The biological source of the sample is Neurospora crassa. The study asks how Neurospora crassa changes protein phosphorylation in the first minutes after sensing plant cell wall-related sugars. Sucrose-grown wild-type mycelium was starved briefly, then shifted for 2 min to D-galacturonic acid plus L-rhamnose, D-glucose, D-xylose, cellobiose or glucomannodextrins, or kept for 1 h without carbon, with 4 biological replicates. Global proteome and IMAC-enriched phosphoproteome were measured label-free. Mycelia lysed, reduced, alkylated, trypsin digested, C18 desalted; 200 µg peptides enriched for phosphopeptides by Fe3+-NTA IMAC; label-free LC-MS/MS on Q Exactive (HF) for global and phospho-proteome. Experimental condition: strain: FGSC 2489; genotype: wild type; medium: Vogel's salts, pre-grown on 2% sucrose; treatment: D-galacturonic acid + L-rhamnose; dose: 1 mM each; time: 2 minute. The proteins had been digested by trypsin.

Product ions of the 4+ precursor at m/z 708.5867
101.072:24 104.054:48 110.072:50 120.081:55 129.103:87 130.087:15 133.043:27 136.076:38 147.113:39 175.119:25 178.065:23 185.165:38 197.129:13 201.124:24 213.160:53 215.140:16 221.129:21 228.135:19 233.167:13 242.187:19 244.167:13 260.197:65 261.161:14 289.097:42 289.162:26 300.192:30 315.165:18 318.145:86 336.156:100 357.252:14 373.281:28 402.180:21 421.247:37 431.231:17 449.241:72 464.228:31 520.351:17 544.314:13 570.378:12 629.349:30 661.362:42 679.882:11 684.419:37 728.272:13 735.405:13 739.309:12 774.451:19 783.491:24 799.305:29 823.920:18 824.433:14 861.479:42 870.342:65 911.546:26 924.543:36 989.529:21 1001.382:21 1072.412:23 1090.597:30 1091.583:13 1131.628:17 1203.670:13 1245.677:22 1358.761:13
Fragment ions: 147.113 = y1+; 260.197 = y2+; 357.252 = y3+; 570.378 = y5+; 684.419 = y6+; 783.491 = y7+; 911.546 = y8+; 1131.628 = y10+; 1245.677 = y11+; 1358.761 = y12+; 679.882 = y12++; 823.920 = y14++; 728.272 = b6+; 799.305 = b7+; 870.342 = b8+; 1001.382 = b9+; 1072.412 = b10+; 129.103 = y1-H2O+; 130.087 = y1-NH3+; 242.187 = y2-H2O+; 735.405 = y13-NH3++; 402.180 = IC[+57.0215]Q internal; 101.072 = Imm-Q; 104.054 = Imm-M; 110.072 = Imm-H; 133.043 = Imm-C(cam); 136.076 = Imm-Y
First choice: MDTHENAAMAIC[+57.0215]QLNGYQVNGRPLK, 99%
Mods: carbamidomethylation on C12 | Formula: C118H191N37O38S3 | Precursor mass error: -4.8 ppm | Matched intensity: 42% | Cleavages seen: 16 of 24 | Protein match: Nuclear and cytoplasmic polyadenylated RNA-binding protein pub1 (NCU07874, Q7SAS0) | Protein positions: 349-373 | Organism: Neurospora crassa | Precursor neutral mass: 2830.318 Da | Order taken from the database: M1-N6, C12-Q13, G16-Y17, G21-R22